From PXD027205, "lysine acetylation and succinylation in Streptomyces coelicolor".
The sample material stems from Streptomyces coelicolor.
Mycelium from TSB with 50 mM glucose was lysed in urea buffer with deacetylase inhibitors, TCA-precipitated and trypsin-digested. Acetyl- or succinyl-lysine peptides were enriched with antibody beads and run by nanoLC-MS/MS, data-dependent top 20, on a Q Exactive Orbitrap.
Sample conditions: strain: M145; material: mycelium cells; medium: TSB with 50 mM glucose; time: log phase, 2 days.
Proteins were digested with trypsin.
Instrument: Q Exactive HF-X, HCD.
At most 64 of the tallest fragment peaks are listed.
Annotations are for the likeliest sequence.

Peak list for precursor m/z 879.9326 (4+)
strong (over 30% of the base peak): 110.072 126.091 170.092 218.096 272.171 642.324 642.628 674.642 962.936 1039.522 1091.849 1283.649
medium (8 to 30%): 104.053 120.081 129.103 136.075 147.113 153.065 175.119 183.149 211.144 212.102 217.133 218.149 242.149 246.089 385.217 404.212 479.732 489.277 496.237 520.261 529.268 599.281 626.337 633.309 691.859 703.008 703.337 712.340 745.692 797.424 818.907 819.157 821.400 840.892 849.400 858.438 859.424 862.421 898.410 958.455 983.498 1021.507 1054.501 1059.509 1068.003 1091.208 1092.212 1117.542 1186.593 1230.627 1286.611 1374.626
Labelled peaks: 175.119: y1+ +R | 489.277: y5+ | 626.337: y6+ +H | 1039.522: y10+ | 520.261: y10++ | 1186.593: y11+ +F | 1283.649: y12+ +P | 642.324: y12++ | 691.859: y13++ +V | 385.217: b3+ +RID | 821.400: b7+ | 958.455: b8+ +H | 479.732: b8++ | 529.268: b9++ +V | 1286.611: b11+ +ND | 840.892: b15++ | 898.410: b16++ +D | 599.281: b16+++ | 962.936: b17++ +E | 674.642: b18+++ +P | 1068.003: b19++ +I | 712.340: b19+++ | 1117.542: b20++ +V | 1021.507: y10-H2O+ | 1059.509: b19-NH3++ | 183.149: internal PI-CO | 211.144: internal PI | 104.053: Imm-M | 110.072: Imm-H | 120.081: Imm-F | 126.091: Imm-K(ac)-NH3
First choice: RIDTGMFHVNDGTVHDEPIVPFGGEK(ac)HSGLGR
Confidence: 99%
PTMs: acetylation on K26
Matched intensity: 57%
From protein: Aldehyde dehydrogenase (SCO3420, Q9X8J9)
Observed mass: 3515.701 Da
Residues whose order the peaks leave open: R1-D3, T4-F7, N10-D11, G12-H15, G23-K26, S28-G31